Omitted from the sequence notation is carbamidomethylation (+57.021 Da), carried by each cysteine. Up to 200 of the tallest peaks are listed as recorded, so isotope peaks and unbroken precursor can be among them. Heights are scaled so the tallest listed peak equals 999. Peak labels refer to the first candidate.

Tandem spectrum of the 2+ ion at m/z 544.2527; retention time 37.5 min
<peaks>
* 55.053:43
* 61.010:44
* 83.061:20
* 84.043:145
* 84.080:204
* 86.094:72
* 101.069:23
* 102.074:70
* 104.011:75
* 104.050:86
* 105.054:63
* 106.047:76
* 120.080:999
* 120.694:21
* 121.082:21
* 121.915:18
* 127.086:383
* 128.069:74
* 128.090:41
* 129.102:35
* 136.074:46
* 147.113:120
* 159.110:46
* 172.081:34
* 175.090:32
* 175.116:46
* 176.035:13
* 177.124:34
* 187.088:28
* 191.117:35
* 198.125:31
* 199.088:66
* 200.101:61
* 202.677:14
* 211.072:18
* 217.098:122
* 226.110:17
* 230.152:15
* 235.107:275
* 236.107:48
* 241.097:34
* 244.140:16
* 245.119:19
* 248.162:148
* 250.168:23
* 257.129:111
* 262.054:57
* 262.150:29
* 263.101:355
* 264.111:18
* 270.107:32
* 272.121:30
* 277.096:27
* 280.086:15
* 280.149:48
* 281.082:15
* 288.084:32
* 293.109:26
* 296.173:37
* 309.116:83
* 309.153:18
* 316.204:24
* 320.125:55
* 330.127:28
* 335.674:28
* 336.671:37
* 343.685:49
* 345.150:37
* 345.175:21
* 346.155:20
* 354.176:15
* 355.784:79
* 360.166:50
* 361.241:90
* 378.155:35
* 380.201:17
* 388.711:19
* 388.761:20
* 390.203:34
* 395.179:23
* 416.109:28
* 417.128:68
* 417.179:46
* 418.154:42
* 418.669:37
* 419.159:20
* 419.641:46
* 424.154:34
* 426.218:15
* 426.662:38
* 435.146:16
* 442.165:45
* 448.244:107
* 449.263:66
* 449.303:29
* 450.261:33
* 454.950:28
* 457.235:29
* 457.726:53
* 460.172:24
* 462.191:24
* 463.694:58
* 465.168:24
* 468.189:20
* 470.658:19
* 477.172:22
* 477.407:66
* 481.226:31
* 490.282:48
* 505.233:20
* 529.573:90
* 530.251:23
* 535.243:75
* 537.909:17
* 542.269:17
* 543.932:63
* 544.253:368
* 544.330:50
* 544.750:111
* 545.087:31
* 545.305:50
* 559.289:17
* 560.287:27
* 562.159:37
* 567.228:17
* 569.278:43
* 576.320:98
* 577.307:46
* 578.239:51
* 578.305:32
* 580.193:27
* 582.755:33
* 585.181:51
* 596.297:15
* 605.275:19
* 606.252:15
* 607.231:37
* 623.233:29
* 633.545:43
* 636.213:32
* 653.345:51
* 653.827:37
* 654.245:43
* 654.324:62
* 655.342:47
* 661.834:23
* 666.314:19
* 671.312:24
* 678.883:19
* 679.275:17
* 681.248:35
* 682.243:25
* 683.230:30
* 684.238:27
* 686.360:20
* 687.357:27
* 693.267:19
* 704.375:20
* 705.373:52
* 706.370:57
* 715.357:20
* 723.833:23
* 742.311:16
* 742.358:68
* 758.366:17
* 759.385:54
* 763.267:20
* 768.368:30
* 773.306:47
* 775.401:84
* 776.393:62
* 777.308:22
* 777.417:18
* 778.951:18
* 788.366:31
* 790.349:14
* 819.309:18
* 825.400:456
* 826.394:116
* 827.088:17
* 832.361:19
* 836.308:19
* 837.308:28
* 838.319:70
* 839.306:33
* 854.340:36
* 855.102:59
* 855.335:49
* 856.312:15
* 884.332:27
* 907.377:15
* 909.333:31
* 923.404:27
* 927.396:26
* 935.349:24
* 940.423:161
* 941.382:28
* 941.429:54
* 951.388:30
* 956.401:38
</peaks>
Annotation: 84.043 is E-H2O immonium; 84.080 is K-NH3 immonium; 86.094 is L/I immonium; 120.080 is F immonium; 121.082 is F immonium iso1; 129.102 is y1-H2O; 136.074 is Y immonium; 147.113 is y1; 230.152 is y2-H2O; 235.107 is a2; 248.162 is y2; 263.101 is b2; 288.084 is internal-DGD; 320.125 is b3; 361.241 is y3; 435.146 is b4; 490.282 is y4; 535.243 is prec-H2O++; 580.193 is b5-H2O; 653.345 is y5; 768.368 is y6; 825.400 is y7; 923.404 is y8-NH3; 940.423 is y8; 941.382 is b8; 941.429 is y8 iso1
Putative peptide: FDGDYEITK
Probability correct: 99%
PTMs: none; Monoisotopic mass: 1086.4870 Da; From protein: NADH dehydrogenase, subunit M (Ubiquinone) (nuoM, I3R393); Location: 457-465; Measured neutral mass: 1086.491 Da

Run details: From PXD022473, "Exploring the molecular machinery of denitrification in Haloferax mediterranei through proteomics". The analysed material came from Haloferax mediterranei ATCC 33500. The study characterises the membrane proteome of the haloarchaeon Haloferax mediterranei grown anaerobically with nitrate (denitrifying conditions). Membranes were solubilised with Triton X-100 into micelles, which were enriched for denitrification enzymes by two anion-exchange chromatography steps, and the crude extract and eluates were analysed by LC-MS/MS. The sample: strain: R-4 (ATCC 33500); material: membrane fraction (detergent micelles); genotype: wild type; treatment: anaerobic with 50 mM nitrate (denitrifying); time: 6 days anaerobic incubation; medium: 20% salt water with 0.5% yeast extract; extract: Triton X-100 solubilised membrane proteins; method: reversed-phase peptide LC, positive ESI QTOF, Auto MS/MS. The protease here was trypsin. Ions fragmented via CID.